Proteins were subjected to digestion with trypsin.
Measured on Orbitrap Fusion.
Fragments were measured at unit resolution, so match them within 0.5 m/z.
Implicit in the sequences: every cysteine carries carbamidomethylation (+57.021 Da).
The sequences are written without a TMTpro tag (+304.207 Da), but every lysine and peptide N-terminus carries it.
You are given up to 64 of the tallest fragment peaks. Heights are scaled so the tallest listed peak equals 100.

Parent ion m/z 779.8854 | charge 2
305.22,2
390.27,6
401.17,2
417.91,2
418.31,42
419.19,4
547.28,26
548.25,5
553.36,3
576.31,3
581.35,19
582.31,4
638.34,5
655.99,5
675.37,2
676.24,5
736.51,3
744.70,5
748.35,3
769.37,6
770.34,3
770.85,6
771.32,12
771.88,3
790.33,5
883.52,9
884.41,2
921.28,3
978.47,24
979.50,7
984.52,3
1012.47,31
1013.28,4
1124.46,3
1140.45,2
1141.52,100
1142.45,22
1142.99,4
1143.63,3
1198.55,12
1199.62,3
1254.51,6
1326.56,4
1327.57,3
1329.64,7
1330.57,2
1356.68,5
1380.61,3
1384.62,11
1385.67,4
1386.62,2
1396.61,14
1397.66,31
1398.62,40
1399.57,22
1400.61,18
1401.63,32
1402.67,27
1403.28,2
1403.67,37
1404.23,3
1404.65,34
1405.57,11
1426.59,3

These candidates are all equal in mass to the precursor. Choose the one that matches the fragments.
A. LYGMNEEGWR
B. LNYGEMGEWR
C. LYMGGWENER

Candidate A: LYGMNEEGWR.

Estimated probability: 99%
Peak labels:
ion	m/z
a1	390.27
y3-17	401.17
b1 or y3	418.31
y4	547.28
y4 isotope	548.25
a2	553.36
b2	581.35
b2 isotope	582.31
b3	638.34
y5	676.24
b4	769.37
b4 isotope	770.34
prec-18^2	770.85
y6	790.33
b5	883.52
b5 isotope	884.41
y8	978.47
y8 isotope	979.50
a6	984.52
b6	1012.47
b6 isotope	1013.28
y9 or b7	1141.52
b8	1198.55
b8 isotope	1199.62
a9	1356.68
b9	1384.62
b9 isotope	1385.67